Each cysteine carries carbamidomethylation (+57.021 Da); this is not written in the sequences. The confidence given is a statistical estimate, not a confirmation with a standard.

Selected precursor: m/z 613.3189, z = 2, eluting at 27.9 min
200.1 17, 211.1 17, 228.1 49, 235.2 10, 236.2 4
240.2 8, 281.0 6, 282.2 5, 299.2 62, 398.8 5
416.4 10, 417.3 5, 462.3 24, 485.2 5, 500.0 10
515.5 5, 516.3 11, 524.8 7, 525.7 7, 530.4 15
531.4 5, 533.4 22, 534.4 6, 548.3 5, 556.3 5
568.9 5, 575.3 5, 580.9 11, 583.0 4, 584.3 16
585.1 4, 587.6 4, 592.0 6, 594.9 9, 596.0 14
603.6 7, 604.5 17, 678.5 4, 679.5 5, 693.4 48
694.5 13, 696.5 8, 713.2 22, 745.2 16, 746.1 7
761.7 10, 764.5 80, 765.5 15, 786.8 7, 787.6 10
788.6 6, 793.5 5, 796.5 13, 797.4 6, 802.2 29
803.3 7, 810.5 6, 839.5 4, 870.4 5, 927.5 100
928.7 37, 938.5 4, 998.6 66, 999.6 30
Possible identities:
1) NLAYAYNGALR [99%]
PTMs: none; From protein: Uncharacterized protein (Tb05.1P6.750, Q57ZP8); Residues: 65-75; Taxon: Trypanosoma brucei; Neutral mass: 1224.623 Da; Residues the ladder does not order: G8-A9, L10-R11
Peak identities: {"y8": 927.5, "y7": 764.5, "y9": 998.6, "b3": 299.2, "b2": 228.1, "y6": 693.4, "y8 isotope": 928.7, "y9 isotope": 999.6, "b4": 462.3, "b5": 533.4, "b2-NH3": 211.1, "precursor-H2O++": 604.5, "a2": 200.1, "y7 isotope": 765.5, "y5": 530.4, "y6 isotope": 694.5, "b5-NH3": 516.3, "y9++": 500.0, "y4": 416.4, "b7": 810.5, "b5 isotope": 534.4, "y10++": 556.3, "y5 isotope": 531.4, "b9": 938.5, "b6-H2O": 678.5}

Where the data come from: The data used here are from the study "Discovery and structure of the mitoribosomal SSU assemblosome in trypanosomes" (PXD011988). Sample from Trypanosoma brucei brucei TREU927. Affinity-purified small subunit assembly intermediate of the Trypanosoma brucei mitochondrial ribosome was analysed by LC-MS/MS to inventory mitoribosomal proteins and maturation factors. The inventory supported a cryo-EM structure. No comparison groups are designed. Recorded for this sample: strain: TREU927; material: affinity-purified mitoribosomal small subunit assembly intermediate. The digest was prepared with trypsin. The mass spectrometer was LTQ Orbitrap Elite. MS2 resolution: low (0.5 m/z tolerance).